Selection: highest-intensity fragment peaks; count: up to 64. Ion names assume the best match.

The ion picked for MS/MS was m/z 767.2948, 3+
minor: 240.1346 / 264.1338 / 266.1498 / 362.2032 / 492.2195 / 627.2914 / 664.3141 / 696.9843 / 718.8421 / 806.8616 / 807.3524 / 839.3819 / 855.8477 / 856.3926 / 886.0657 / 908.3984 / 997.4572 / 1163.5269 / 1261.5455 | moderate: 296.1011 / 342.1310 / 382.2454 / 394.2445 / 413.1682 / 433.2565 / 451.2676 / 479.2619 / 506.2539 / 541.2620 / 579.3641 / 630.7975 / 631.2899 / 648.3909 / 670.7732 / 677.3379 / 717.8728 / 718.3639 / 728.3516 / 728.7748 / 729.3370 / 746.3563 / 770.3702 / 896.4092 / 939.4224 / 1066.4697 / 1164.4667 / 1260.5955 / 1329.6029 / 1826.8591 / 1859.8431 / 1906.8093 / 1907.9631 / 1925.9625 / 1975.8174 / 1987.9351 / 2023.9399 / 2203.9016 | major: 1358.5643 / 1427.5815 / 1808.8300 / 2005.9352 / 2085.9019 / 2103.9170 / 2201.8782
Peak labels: 362.2032 -> y3 +SQK, 506.2539 -> y5 +GS, 770.3702 -> y7 +TY, 728.7748 -> y13^2, 296.1011 -> b2 +KS(+79.97), 492.2195 -> b4 +PV, 677.3379 -> b6 +GK, 839.3819 -> y8-H3PO4, 896.4092 -> y9-H3PO4, 997.4572 -> y10-H3PO4, 1164.4667 -> y11-H3PO4, 1358.5643 -> y13-H3PO4, 855.8477 -> y16-H3PO4^2, 1906.8093 -> y18-H3PO4, 394.2445 -> b4-H3PO4, 451.2676 -> b5-H3PO4, 579.3641 -> b6-H3PO4, 746.3563 -> b7-H3PO4, 382.2454 -> internal-PVGK
Sequence: KS(+79.97)PVGKS(+79.97)PPS(+79.97)TGS(+79.97)TYGSSQK
Probability: 0.90
Modifications: phosphorylation on S2, phosphorylation on S7, phosphorylation on S10 and phosphorylation on S13
Chemical formula: C84H142N24O43P4
Calculated monoisotopic mass: 2298.8613 Da
Error: +0.5 ppm
Measured neutral mass: 2298.863 Da
Stretches of unproven order: K1-S2, P3-V4, G5-K6, P8-S13, T14-Y15, G16-S17, S18-K20

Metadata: Sample species: Homo sapiens. The proteins underwent trypsin digestion. The instrument in this experiment was Q Exactive HF-X. Note that fragments of known charge are reported as if singly charged.